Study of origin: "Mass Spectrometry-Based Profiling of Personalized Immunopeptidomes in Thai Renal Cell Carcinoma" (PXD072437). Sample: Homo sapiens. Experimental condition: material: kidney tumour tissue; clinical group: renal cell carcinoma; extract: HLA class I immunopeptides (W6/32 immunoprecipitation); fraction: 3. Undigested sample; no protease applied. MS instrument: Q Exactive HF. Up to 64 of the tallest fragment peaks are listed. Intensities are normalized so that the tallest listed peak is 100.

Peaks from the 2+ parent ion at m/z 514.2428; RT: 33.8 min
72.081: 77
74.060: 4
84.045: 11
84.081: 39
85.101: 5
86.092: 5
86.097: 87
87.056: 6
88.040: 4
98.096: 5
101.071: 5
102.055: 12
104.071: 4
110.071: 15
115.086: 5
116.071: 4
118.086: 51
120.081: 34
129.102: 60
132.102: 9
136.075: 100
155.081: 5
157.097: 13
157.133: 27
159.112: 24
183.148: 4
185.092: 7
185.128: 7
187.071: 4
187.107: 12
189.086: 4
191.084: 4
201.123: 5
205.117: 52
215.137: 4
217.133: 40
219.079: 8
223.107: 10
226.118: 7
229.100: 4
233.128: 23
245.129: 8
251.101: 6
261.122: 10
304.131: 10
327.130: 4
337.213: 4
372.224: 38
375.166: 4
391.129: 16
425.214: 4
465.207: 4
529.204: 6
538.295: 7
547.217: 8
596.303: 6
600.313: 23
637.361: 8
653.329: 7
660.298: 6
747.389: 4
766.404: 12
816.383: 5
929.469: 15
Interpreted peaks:
  118.086 y1
  205.117 y2
  157.097 b2
  304.131 b3
  375.166 b4
  547.217 b6
  660.298 b7
  187.107 y2-H2O
  529.204 b6-H2O
  596.303 b7-CH4SO
  129.102 a2
  191.084 internal-M[Oxidation]A-CO
  219.079 internal-M[Oxidation]A
  223.107 internal-YS-CO
  251.101 internal-YS
  391.129 internal-M[Oxidation]AGD
  72.081 V immonium
  86.097 L/I immonium
  88.040 D immonium
  136.075 Y immonium
Candidate peptides:
- GVM[Oxidation]AGDIYSV [0.99]
Monoisotopic mass: 1026.4692 Da
Intensity explained: 53%
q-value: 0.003
Species: Homo sapiens